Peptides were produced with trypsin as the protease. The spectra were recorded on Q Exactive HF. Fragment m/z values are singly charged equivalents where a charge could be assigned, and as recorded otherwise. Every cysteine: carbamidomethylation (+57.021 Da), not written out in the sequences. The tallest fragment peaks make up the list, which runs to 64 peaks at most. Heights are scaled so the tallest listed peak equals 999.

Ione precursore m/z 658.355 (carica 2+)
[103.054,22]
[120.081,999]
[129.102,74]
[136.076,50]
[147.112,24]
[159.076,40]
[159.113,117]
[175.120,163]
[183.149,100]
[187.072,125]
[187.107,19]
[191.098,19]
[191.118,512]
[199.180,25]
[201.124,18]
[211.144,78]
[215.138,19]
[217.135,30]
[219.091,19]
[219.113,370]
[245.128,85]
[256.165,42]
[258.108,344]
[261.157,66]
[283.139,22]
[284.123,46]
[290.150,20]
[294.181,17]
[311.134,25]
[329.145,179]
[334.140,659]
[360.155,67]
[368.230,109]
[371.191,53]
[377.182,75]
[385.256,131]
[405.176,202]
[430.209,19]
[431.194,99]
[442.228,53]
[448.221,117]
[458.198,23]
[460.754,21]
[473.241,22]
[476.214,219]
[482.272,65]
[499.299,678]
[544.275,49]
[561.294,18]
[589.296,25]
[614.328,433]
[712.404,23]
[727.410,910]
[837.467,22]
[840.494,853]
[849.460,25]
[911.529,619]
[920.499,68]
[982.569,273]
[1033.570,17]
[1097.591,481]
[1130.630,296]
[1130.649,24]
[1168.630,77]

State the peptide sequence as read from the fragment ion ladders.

With a charge of 2+, the precursor at m/z 658.355 amounts to 1314.695 Da as a neutral molecule.

y series, C-terminal end first, starting from the mass of water plus a proton (19.018):
y1 175.120: +156.102 = R
y3 385.256: +210.136 = a gap that fits L/I + P (order open)
y4 499.299: +114.043 = N
y5 614.328: +115.029 = D
y6 727.410: +113.082 = L/I
y7 840.494: +113.084 = L/I
y8 911.529: +71.035 = A
y9 982.569: +71.040 = A
y10 1097.591: +115.022 = D
y11 1168.630: +71.039 = A
What is left from the last y ion to MH+: 147.07 = F

Series: b; read from: N-terminus; start: a proton (1.007):
b2 219.113: +218.106 = a gap that fits A + F (order open)
b3 334.140: +115.027 = D
b4 405.176: +71.036 = A
b5 476.214: +71.038 = A
b6 589.296: +113.082 = L/I

Combined: FADAALLDN<210.136>R. These steps give only the mass of each gap. Each L may be isoleucine.

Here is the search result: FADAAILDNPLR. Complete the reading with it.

Gap 210.136 -> PL (210.137)
Whole peptide: calculated 1314.693 Da, measured 1314.695.

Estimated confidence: 99%
Fragment matches: imm. F = 120.08, internal-AD-CO = 159.08, y1 = 175.12, internal-PL-CO = 183.15, internal-AD = 187.07, a2 = 191.12, internal-PL = 211.14, b2 = 219.11, internal-AAI = 256.17, internal-ADA = 258.11, internal-ADAA = 329.15, b3 = 334.14, y3-NH3 = 368.23, internal-DAAI = 371.19, a4 = 377.18, y3 = 385.26, b4 = 405.18, a5 = 448.22, b5 = 476.21, y4-NH3 = 482.27, y4 = 499.30, b6 = 589.30, y5 = 614.33, y6 = 727.41, y7 = 840.49, y8 = 911.53, y9 = 982.57, y10 = 1097.59, y11 = 1168.63